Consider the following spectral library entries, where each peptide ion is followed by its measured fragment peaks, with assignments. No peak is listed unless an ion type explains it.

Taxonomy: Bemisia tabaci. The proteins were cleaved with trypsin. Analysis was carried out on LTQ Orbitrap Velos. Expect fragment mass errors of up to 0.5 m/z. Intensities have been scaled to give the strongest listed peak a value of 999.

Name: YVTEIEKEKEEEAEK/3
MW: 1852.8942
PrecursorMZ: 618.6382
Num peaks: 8
235.20 69 a2
263.22 27 b2
531.45 70 y13+++
560.35 38 y9++
734.32 22 y6
787.56 45 y13-H2O++
796.55 999 y13++
854.48 22 b14++
Confidence: high

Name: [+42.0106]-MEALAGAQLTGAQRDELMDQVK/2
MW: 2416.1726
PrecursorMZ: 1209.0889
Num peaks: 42
487.24 493 b4
558.17 585 b5
615.17 642 b6
686.36 382 b7
733.31 326 y6
862.37 693 y7
866.45 231 y15++
927.43 727 b9
928.34 236 b9 iso1
930.82 391 y17++
977.47 311 y8
1022.77 408 y19++ or b19++
1058.14 764 y20++
1115.32 257 y9-H2O
1122.78 244 y21++
1133.44 228 y9
1135.93 398 b21++
1200.24 369 prec-H2O++
1244.48 233 y10-NH3
1261.54 223 y10
1332.51 216 y11
1372.60 218 y12-NH3
1389.59 461 y12
1390.54 308 y12 iso1
1440.59 338 b14
1490.56 675 y13
1491.47 397 y13 iso1
1555.61 974 b15
1556.64 999 b15 iso1
1603.70 379 y14
1604.56 374 y14 iso1
1684.62 576 b16
1685.60 700 b16 iso1
1713.82 259 y15-H2O
1731.55 246 y15
1732.72 248 y15 iso1
1797.64 485 b17
1798.70 545 b17 iso1
1859.66 420 y17
1860.65 367 y17 iso1
1928.83 691 b18
1929.64 679 b18 iso1
Confidence: high

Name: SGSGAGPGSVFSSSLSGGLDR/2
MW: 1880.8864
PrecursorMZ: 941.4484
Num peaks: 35
517.23 241 y5
604.28 422 y6
605.31 75 y6 iso1
640.25 94 b9-H2O
717.37 189 y7
733.51 369 y15++
739.25 212 b10-H2O
740.34 91 b10-H2O iso1
762.04 828 y16++
797.35 89 y17++
804.40 192 y8
826.09 294 y18++
886.40 202 b11-H2O
887.47 103 b11-H2O iso1
891.30 425 y9
892.35 173 y9 iso1
904.34 93 b11
932.11 332 prec-H2O++
978.40 569 y10
979.35 181 y10 iso1
1060.45 72 b13-H2O
1125.37 999 y11
1126.39 421 y11 iso1
1224.41 310 y12
1225.46 201 y12 iso1
1260.34 102 b15-H2O
1261.44 81 b15-H2O iso1
1278.42 92 b15
1311.43 134 y13
1347.48 86 b16-H2O
1365.42 92 b16
1465.55 299 y15
1466.53 199 y15 iso1
1522.53 217 y16
1523.65 177 y16 iso1
Confidence: high

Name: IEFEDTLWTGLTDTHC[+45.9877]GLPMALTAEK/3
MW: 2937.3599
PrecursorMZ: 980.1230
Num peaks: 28
634.36 28 b5
709.57 42 y13++
717.30 53 b6-H2O
735.33 35 b6
767.09 38 y14++
817.46 104 y15++
830.42 70 b7-H2O
831.40 26 b7-H2O iso1
848.31 80 b7
849.48 36 b7 iso1
860.46 149 y8
861.39 48 y8 iso1
893.60 231 y17-H2O++ or y24-H2O+++
899.57 166 y24+++
902.60 380 y17++
953.05 632 y18++
1030.45 51 y10
1034.42 46 b8
1035.48 26 b8 iso1
1040.06 68 b18++
1046.08 999 y19++
1102.60 386 y20++
1153.14 247 y21++
1192.63 28 b10
1210.67 430 y22++
1275.11 223 y23++
1339.71 107 y24-H2O++
1348.68 729 y24++
Confidence: high

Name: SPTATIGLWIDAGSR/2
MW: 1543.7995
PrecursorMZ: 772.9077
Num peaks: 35
440.40 102 b5-H2O
458.33 53 b5
505.28 193 y5
535.27 97 y10-H2O++
543.32 31 a6
553.27 262 b6-H2O
554.35 39 b6-H2O iso1
571.32 113 b6
610.37 94 b7-H2O
618.34 237 y6
619.32 47 y6 iso1
628.20 40 b7
672.01 146 y13-H2O++
723.43 161 b8-H2O
724.45 46 b8-H2O iso1
741.48 160 b8
742.43 36 b8 iso1
763.77 270 prec-H2O++
804.39 484 y7
805.40 133 y7 iso1
909.46 64 b9-H2O
917.45 229 y8
918.50 72 y8 iso1
927.40 69 b9
928.44 43 b9 iso1
957.46 72 y9-NH3
974.44 999 y9
975.41 356 y9 iso1
1022.45 52 b10-H2O
1087.46 222 y10
1088.46 93 y10 iso1
1155.54 74 b11
1156.49 30 b11 iso1
1188.50 180 y11
1189.47 77 y11 iso1
Confidence: high